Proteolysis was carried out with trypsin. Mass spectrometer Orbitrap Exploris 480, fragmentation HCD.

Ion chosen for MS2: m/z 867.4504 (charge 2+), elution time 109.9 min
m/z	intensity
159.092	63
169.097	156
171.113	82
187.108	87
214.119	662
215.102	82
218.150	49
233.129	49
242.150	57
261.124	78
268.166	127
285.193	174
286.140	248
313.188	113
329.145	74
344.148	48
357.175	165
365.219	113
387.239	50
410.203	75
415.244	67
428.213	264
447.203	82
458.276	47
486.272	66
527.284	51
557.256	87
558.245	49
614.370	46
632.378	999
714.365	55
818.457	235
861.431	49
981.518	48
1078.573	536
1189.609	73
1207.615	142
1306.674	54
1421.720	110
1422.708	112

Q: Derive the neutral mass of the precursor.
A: Take the m/z, subtract 1.00728, multiply what remains by 2, and you get 1732.886 Da.

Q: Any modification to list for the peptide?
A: The answer is no.

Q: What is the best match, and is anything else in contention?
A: {"AAAVDVEPYWPGLFAK": "99%"}

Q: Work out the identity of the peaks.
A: y6 632.378, b3 214.119, y9 1078.573, b5 428.213, int(AVD) 286.140, y7 818.457, a4 285.193, int(AAVD) 357.175, y10 1207.615, int(PGL) 268.166, b4 313.188, y3 365.219, y12 1421.720, int(VD-CO) 187.108, int(VD) 215.102, int(AV) 171.113, int(PYW) 447.203, int(PY) 261.124, b5-H2O 410.203, y10-H2O 1189.609, int(PGLFA) 486.272, immonium W 159.092, int(AAV) 242.150, int(PYWPGL) 714.365, y11 1306.674, b6 527.284, y2 218.150, int(PY-CO) 233.129, y8 981.518, int(DVE) 344.148

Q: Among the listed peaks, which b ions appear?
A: b3, b4, b5 and b6.